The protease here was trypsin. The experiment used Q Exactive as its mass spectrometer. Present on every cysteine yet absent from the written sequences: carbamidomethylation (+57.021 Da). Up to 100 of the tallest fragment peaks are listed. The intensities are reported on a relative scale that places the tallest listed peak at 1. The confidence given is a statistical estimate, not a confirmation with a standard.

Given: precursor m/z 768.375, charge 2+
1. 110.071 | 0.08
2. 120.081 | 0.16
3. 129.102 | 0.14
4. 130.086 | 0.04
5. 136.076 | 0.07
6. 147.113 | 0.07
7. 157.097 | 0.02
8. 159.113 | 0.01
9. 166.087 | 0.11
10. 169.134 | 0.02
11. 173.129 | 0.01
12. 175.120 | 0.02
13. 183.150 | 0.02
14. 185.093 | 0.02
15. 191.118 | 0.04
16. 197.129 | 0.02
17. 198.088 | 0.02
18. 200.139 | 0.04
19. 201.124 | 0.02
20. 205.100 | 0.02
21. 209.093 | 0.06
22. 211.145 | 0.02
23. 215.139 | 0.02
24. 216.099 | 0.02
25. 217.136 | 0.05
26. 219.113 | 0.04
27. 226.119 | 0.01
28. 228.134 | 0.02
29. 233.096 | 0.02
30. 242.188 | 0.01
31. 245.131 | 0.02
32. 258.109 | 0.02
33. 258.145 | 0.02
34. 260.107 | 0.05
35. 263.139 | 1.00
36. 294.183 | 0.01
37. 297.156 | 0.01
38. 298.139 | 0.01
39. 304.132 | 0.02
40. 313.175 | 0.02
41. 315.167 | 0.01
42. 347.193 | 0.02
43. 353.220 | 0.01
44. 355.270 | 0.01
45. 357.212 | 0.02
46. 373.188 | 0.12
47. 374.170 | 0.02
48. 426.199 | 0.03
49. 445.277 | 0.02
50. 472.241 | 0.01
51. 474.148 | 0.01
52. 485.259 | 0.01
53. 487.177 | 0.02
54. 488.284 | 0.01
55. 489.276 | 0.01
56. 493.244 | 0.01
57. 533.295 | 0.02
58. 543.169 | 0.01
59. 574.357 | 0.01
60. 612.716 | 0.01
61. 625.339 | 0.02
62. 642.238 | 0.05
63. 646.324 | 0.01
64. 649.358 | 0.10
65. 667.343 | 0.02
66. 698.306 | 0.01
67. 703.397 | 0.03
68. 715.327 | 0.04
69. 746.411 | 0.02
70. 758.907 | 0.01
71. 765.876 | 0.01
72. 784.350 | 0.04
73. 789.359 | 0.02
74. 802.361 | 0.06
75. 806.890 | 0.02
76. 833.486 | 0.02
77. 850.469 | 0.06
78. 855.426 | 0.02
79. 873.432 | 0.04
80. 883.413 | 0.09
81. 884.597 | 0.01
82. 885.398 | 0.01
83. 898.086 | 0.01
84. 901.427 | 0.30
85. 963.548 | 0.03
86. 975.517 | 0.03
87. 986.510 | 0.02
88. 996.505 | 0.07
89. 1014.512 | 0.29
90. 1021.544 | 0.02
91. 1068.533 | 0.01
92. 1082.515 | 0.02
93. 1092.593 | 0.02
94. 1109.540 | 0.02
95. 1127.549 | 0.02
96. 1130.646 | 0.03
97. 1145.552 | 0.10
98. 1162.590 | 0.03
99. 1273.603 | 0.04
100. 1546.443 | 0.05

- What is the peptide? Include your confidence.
  KIDDNESVLMQPF
Probability: 0.99
Next best: none in contention

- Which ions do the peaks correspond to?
  imm(F) at 120.081, y1 at 166.087, int(QP) at 226.119, b2 at 242.188, y2-H2O at 245.131, int(MQ) at 260.107, y2 at 263.139, b3 at 357.212, y3-H2O at 373.188, y3-NH3 at 374.170, b4 at 472.241, int(DDNE) at 474.148, b6-NH3 at 698.306, b6 at 715.327, b7-H2O at 784.350, b7 at 802.361, a8 at 873.432, b8-H2O at 883.413, b8 at 901.427, b9-H2O at 996.505, b9 at 1014.512, b10-H2O at 1127.549, b10 at 1145.552, b11 at 1273.603

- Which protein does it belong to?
  Glycosyltransferase family 4 protein (FUT82_06625, A0A0B7GQV9, Treponema phagedenis), residues 176 to 188.

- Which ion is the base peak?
  The peak at m/z 263.139 is assigned to y2, which represents the last 2 residues (PF), charge 1+.